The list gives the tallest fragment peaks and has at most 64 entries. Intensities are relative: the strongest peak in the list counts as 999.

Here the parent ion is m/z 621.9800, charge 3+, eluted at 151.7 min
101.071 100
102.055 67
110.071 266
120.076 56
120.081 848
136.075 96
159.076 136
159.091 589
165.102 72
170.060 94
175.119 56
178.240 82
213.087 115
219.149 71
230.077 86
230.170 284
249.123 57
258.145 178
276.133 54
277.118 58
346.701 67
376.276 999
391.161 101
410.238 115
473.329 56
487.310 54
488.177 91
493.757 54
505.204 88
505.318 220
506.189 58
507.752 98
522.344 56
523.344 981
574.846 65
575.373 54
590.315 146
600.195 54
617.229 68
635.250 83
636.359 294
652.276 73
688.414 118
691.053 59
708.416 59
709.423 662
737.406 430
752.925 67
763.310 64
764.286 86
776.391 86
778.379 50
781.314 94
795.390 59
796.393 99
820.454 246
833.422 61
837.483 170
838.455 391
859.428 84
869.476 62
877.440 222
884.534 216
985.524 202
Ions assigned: 376.28 is y(1) +K[TMT6plex], 523.34 is y(2) +F, 709.42 is y(3) +W, 837.48 is y(4) +Q, 276.13 is b(2) +FQ, 391.16 is b(3) +D, 505.20 is b(4) +N, 652.28 is b(5) +F, 781.31 is b(6) +E, 346.70 is y(3)-NH3^2, 820.45 is y(4)-NH3, 488.18 is b(4)-NH3, 635.25 is b(5)-NH3, 763.31 is b(6)-H2O, 764.29 is b(6)-NH3, 230.08 is internal DN, 249.12 is internal FE-CO, 277.12 is internal FE, 506.19 is internal DNFE, 101.07 is immonium Q, 102.06 is immonium E, 120.08 is immonium F, 159.09 is immonium W, 230.17 is cleaved tag
Proposed sequence: FQDNFEFVQWFK[TMT6plex]
P(correct): 0.99
Mods: a TMT 6/10/11-plex tag on K12 | Molecular formula: C89[13C]4H123N18[15N]O22 | Monoisotopic mass: 1862.9195 Da | Share of listed intensity explained: 55% | Bonds covered: 9 of 11 | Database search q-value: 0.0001 | Protein match: End-binding protein 1 (MAPRE1, A0ABI7ZAR0) | Protein positions: 101-112 | Species: Felis catus | Order not shown by the fragments: F1-Q2, F7-V8

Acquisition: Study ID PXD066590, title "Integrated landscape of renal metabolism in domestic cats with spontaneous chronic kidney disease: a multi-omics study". Organism of origin: Felis catus. Digest: trypsin. Source instrument: Orbitrap Fusion Lumos.